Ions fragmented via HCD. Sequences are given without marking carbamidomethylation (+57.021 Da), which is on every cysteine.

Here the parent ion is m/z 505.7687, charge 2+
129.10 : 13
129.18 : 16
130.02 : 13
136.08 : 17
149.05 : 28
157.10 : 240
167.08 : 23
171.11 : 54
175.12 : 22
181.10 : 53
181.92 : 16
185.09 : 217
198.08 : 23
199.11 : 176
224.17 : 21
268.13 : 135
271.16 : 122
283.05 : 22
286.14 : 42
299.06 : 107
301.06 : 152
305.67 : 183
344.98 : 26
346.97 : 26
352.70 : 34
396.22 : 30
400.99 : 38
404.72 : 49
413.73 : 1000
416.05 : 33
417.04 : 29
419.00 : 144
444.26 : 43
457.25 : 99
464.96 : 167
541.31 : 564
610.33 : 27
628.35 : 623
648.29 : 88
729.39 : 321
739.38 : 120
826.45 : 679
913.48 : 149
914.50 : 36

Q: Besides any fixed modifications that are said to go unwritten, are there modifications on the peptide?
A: The answer is no.

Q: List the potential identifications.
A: PSPTSPPTAR
Est. probability: 0.99

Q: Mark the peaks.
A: 157.10 = a2 | 167.08 = b2-H2O | 171.11 = int. PT-CO | 175.12 = y1 | 181.10 = int. PT-H2O | 185.09 = b2 | 199.11 = int. PT | 268.13 = int. SPT-H2O | 271.16 = y5^2 | 286.14 = int. SPT | 305.67 = y6-H2O^2 | 404.72 = y8-H2O^2 | 413.73 = y8^2 | 444.26 = y4 | 457.25 = y9^2 | 541.31 = y5 | 610.33 = y6-H2O | 628.35 = y6 | 729.39 = y7 | 826.45 = y8 | 913.48 = y9

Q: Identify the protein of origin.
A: Uridine-cytidine kinase-like 1 (UCKL1, Q9NWZ5), residues 12 to 21.